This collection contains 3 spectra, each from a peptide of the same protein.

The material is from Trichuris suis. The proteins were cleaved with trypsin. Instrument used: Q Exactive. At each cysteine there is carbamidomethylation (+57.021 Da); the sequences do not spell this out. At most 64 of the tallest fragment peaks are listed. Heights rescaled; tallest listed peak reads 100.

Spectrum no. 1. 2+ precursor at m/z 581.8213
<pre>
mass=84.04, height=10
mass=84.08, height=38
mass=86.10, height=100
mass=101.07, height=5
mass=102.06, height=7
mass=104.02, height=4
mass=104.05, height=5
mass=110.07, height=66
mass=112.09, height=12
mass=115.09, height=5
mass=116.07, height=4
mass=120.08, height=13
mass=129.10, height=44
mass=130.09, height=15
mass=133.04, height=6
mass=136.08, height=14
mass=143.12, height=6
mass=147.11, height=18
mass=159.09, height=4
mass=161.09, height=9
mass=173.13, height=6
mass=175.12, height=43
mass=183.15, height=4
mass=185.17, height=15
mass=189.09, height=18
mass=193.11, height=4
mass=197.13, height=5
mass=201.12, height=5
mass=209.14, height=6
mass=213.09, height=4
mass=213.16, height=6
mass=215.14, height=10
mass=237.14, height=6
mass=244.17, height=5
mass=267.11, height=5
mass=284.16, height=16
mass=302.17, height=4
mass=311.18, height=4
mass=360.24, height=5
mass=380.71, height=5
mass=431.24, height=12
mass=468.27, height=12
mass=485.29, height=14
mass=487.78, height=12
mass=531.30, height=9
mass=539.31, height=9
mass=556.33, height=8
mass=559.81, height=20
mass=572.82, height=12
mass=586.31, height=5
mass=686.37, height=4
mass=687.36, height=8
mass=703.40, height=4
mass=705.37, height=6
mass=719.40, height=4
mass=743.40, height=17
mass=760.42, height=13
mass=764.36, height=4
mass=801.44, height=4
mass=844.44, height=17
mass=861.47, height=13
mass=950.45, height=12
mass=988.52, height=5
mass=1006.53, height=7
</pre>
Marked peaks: y1 = 175.12; y4 = 485.29; y5 = 556.33; y6 = 703.40; y7 = 760.42; y7(2+) = 380.71; y8 = 861.47; y8(2+) = 431.24; y9(2+) = 487.78; y10(2+) = 531.30; b2 = 189.09; b3 = 302.17; b10 = 988.52; y4-17 = 468.27; y5-17 = 539.31; y6-17 = 686.37; y7-17 = 743.40; y8-17 = 844.44; b3-18 = 284.16; a2 = 161.09; precursor-18(2+) = 572.82; internal SI-28 = 173.13; internal IT-18 = 197.13; internal SI = 201.12; internal IT = 215.14; internal PGR = 311.18; Imm-L/I = 86.10; Imm-R-17 = 112.09; Imm-F = 120.08
Top candidate: TSITGFAPGRR, 99%

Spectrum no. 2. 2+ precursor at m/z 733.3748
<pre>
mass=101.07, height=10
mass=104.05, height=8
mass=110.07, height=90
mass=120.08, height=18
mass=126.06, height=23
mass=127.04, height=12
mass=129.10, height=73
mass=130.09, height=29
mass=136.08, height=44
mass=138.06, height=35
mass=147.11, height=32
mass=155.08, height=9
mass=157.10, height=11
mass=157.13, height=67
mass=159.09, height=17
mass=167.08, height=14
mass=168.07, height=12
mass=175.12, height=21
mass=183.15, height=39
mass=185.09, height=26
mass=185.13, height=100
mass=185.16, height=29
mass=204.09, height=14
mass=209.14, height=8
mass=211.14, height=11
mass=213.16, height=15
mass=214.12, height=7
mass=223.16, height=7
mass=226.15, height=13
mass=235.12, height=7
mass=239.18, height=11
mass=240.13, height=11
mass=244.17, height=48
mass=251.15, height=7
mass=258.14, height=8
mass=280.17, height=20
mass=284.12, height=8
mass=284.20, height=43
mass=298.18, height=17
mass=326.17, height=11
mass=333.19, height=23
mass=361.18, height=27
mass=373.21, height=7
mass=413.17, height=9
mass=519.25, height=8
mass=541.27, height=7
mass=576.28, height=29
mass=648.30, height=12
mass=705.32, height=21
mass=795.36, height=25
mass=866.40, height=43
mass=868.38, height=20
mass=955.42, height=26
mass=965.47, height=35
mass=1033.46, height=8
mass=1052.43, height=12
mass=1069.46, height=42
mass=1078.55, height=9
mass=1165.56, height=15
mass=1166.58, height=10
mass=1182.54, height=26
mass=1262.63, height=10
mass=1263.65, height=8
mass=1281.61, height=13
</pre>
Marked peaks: y1 = 147.11; y2 = 333.19; y4 = 519.25; y5 = 576.28; y6 = 705.32; y7 = 868.38; y8 = 955.42; y9 = 1069.46; y10 = 1182.54; y11 = 1281.61; b2 = 185.13; b3 = 284.20; y1-18 = 129.10; y1-17 = 130.09; y9-17 = 1052.43; a2 = 157.13; Imm-Y = 136.08; Imm-W = 159.09
Top candidate: AIVLNSYEGGEWK, 90%

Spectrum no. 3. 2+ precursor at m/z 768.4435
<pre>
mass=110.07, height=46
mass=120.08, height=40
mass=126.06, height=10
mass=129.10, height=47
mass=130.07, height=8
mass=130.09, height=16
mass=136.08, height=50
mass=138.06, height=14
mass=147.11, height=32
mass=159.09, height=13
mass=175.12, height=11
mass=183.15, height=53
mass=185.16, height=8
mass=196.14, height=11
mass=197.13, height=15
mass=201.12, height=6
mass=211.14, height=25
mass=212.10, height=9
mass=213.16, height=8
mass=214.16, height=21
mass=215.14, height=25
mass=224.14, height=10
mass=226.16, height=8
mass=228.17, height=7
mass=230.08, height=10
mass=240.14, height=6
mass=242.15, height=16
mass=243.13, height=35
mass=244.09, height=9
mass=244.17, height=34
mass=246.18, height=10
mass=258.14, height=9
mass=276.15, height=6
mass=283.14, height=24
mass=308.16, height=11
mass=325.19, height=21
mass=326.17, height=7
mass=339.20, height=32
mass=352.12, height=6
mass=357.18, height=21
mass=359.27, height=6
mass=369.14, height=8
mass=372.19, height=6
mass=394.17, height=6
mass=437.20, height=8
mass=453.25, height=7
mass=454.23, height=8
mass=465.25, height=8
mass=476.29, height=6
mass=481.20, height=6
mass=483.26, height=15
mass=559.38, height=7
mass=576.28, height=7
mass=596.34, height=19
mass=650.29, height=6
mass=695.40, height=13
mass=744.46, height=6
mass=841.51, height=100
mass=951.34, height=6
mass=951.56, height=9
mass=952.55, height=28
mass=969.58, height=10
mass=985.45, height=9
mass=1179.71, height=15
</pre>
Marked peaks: y1 = 147.11; y2 = 246.18; y3 = 359.27; y5 = 559.38; y7 = 744.46; y8 = 841.51; y9 = 969.58; y11 = 1179.71; b2 = 243.13; b3 = 357.18; b4 = 454.23; y1-18 = 129.10; y1-17 = 130.09; y2-18 = 228.17; y9-18 = 951.56; y9-17 = 952.55; y9-18(2+) = 476.29; b4-17 = 437.20; a2 = 215.14; internal QPG = 283.14; internal NPI = 325.19; internal PIQ = 339.20; internal NPIQ = 453.25; internal PGQSL = 483.26; internal PGQSLI = 596.34
Top candidate: LENPIQPGQSLIVK, 99%

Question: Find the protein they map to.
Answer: Galectin (M513_05511, A0A085M8P9).

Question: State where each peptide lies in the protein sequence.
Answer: LENPIQPGQSLIVK (13-26), AIVLNSYEGGEWK (62-74), TSITGFAPGRR (148-158).

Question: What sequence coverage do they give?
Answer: 38 of 271 residues covered (14%).